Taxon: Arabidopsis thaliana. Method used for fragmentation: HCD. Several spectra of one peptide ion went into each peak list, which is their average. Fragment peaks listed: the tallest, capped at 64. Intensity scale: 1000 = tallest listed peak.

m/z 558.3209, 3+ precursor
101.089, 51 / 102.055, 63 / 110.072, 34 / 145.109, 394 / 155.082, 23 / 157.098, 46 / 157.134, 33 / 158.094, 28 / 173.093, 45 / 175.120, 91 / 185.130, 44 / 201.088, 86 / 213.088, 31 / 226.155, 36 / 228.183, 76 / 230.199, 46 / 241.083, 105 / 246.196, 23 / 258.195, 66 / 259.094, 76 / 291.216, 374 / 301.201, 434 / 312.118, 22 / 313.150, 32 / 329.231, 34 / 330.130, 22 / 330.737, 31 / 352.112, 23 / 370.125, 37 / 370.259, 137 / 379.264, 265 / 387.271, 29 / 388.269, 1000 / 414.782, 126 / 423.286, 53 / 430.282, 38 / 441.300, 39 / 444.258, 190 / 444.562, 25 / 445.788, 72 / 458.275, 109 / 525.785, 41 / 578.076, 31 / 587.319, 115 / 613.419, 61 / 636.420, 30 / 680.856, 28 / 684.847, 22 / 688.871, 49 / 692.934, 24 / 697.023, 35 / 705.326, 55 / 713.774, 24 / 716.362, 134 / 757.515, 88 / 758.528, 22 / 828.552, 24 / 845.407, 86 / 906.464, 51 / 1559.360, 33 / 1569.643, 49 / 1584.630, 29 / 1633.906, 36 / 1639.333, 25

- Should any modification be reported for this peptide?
  Yes, it has an iTRAQ 4-plex tag on the N-terminus, an iTRAQ 4-plex tag on K9 and an iTRAQ 4-plex tag on K11.

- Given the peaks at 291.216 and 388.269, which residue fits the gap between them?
  The gap equals 97.053 and corresponds to proline (P), which has a residue mass of 97.053.

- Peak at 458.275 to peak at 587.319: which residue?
  Gap of 129.044 observed, consistent with residue mass 129.043 for glutamate (E).

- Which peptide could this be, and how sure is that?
  (itraq4)-LAEEEEAPK(itraq4)PK(itraq4) - 99%

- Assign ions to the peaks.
  m/z 291.216: y1
m/z 388.269: y2
m/z 330.737: y3^2
m/z 757.515: y4
m/z 379.264: y4^2
m/z 828.552: y5
m/z 414.782: y5^2
m/z 258.195: b1
m/z 329.231: b2
m/z 458.275: b3
m/z 587.319: b4
m/z 716.362: b5
m/z 845.407: b6
m/z 370.259: y2-H2O
m/z 230.199: a1
m/z 430.282: a3
m/z 173.093: int(AE-CO)
m/z 201.088: int(AE)
m/z 241.083: int(EE-H2O)
m/z 259.094: int(EE)
m/z 312.118: int(AEE-H2O)
m/z 330.130: int(AEE)
m/z 441.300: int(APK(itraq4))
m/z 102.055: imm E
m/z 145.109: tag ion
m/z 758.528: y4 13C